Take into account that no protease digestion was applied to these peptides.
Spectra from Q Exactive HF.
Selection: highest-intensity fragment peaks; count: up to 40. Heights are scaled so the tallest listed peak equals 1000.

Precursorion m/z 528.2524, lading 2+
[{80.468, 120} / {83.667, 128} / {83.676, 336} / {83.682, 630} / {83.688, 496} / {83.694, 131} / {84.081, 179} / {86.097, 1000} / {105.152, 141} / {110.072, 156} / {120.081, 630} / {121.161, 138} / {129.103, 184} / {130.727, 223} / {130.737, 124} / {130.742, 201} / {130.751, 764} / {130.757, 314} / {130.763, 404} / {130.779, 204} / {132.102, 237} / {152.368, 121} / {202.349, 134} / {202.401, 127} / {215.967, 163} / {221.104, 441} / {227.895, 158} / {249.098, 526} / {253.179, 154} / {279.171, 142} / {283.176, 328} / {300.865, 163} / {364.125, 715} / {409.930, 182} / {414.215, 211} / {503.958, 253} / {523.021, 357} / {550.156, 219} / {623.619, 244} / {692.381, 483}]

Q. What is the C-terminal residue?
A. Leucine or isoleucine, symbol L/I.

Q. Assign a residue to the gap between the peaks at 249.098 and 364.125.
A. The interval measures 115.027 and matches aspartate (D), residue mass 115.027.

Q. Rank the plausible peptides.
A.
1. [Gln->pyro-Glu]-QHDPGKMFI (very strong)

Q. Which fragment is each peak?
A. imm(K-NH3) at 84.081, imm(L/I) at 86.097, imm(H) at 110.072, imm(F) at 120.081, y1 at 132.102, a2 at 221.104, b2 at 249.098, y2 at 279.171, int. PGK at 283.176, b3 at 364.125, int. PGKM at 414.215, y6 at 692.381

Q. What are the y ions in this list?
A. y1, y2 and y6.

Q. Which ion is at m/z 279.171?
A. m/z: 279.171 | Ion: y2 | Description: the last 2 residues (FI), charge 1+

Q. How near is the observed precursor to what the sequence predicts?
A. Theory gives m/z 528.2526; the error is then -0.3 ppm.

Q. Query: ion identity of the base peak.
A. The peak at m/z 86.097 belongs to imm(L/I), i.e. the immonium ion of leucine or isoleucine.